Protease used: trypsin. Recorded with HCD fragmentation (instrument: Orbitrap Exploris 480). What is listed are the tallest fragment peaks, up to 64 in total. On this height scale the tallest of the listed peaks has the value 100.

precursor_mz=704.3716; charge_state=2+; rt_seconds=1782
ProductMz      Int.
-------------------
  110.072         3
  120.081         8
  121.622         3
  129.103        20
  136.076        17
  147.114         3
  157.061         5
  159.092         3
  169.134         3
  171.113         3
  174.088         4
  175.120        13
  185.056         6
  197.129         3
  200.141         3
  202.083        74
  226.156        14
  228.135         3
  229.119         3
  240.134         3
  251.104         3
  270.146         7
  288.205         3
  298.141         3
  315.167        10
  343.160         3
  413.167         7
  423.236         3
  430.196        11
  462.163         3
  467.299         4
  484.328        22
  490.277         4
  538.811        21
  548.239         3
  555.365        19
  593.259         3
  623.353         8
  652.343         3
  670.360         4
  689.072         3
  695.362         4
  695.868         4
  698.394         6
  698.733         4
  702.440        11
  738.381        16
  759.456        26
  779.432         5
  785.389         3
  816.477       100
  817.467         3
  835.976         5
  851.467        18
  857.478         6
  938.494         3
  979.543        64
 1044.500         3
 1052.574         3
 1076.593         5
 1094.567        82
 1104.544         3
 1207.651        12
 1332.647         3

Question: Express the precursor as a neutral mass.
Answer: Evaluating 2 × (m/z − 1.00728) gives 1406.729 Da.

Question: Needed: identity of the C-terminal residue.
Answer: Arginine [R].

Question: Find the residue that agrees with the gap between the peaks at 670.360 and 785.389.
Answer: Gap of 115.029 observed, consistent with residue mass 115.027 for aspartate (D).

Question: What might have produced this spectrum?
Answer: [-17.0265]-QGYPKLDSITFR [0.99]

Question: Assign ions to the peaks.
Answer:
175.120 → y1
423.236 → y3
623.353 → y5
738.381 → y6
851.467 → y7
490.277 → y8^2
538.811 → y9^2
670.360 → b6
785.389 → b7
652.343 → b6-H2O
695.362 → precursor-H2O^2
120.081 → immonium F
136.076 → immonium Y
695.868 → precursor-H2O^2 13C
Further peaks fit a co-eluting peptide: SNIDYGGFAPVLR (2+, m/z 704.87): b2 202.083, y2 288.205, b3 315.167, b4 430.196, y4 484.328, y5 555.365, b5 593.259, y7 759.456, y8 816.477, y9 979.543, y10 1094.567, y11 1207.651